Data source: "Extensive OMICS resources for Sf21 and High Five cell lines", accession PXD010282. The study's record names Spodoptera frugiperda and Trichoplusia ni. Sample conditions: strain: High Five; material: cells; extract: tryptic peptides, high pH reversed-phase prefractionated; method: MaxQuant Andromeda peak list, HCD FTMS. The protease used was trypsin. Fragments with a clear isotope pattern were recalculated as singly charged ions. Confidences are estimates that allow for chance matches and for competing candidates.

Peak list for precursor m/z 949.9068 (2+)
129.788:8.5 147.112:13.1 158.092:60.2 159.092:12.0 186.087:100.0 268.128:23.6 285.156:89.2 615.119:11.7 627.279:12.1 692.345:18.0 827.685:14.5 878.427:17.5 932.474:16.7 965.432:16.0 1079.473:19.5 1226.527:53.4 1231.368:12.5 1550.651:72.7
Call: NAVSDWM(ox)NSGESEETVK - very high, 99%
Mods: oxidation on M7
Theoretical neutral mass: 1897.8000 Da
Share of listed intensity explained: 87%
Cleavages seen: 8 of 16
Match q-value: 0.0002
Protein: 28S ribosomal protein S35, mitochondrial (LOC113508990, A0A7E5X5V2)
Measured neutral mass: 1897.799 Da
Assigned peaks:
ion	m/z
y1	147.112
a2	158.092
imm(W)	159.092
b2	186.087
b3-NH3	268.128
b3	285.156
y6	692.345
y8	878.427
y9	965.432
y10	1079.473
y11	1226.527
y14-CH4SO	1550.651